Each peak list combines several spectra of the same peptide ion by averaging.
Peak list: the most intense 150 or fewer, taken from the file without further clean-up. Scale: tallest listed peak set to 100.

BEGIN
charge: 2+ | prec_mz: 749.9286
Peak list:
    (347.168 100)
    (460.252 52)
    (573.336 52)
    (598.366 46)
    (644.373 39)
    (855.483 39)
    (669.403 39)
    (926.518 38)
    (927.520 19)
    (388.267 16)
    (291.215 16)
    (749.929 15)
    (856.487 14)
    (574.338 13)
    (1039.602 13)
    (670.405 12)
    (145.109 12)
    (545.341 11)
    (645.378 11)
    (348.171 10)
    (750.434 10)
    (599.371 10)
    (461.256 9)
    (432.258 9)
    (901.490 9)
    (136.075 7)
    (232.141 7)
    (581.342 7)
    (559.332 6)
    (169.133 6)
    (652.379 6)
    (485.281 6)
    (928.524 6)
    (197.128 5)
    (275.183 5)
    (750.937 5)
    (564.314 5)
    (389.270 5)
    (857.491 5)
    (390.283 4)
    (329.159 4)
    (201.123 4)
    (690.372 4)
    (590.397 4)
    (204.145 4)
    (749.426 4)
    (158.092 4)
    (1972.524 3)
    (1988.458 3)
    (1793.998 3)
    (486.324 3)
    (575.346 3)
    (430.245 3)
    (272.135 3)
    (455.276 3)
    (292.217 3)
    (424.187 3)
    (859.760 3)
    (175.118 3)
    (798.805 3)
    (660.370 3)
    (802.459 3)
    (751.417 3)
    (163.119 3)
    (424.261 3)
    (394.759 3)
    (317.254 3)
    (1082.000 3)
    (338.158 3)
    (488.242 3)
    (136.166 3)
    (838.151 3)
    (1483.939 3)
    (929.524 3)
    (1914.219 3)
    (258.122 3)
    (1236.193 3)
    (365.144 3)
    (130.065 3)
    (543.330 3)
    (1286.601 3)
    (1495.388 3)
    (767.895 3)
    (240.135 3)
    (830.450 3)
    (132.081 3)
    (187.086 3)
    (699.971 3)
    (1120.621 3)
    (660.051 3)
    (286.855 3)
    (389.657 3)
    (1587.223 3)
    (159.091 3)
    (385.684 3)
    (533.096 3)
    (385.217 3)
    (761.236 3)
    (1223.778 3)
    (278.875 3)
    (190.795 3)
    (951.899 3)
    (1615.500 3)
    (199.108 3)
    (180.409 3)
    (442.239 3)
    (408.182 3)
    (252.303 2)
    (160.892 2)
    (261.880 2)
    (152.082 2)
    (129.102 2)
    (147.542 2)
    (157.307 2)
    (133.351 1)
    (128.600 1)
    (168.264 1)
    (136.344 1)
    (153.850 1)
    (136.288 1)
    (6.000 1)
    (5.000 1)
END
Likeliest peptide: [iTRAQ4plex]-SDLLAWAPVLNR
Assignment confidence: 0.99
Other possibilities: none
Modifications: an iTRAQ 4-plex tag on the N-terminus
Bonds covered: 8 of 11
Identified fragments:
145.109,intact tag
158.092,y1-17
159.091,imm W
169.133,internal-PV-28
175.118,y1
197.128,internal-PV
204.145,a1
232.141,b1
258.122,internal-AW
272.135,y2-17
329.159,b2-18
347.168,b2
348.171,b2 M+1
385.217,y3-17
424.261,internal-PVLN
432.258,a3
442.239,b3-18
460.252,b3
461.256,b3 M+1
545.341,a4
573.336,b4
574.338,b4 M+1
575.346,b4 M+2
581.342,y5-17
598.366,y5
599.371,y5 M+1
644.373,b5
645.378,b5 M+1
652.379,y6-17
669.403,y6
670.405,y6 M+1
749.929,p^2
750.434,p^2 M+1
750.937,p^2 M+2
802.459,a6
830.450,b6
855.483,y7
856.487,y7 M+1
857.491,y7 M+2
901.490,b7
926.518,y8
927.520,y8 M+1
928.524,y8 M+2
929.524,y8 M+3
1039.602,y9

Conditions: Species sampled: Plasmodium falciparum. Tandem mass spectra were obtained by HCD.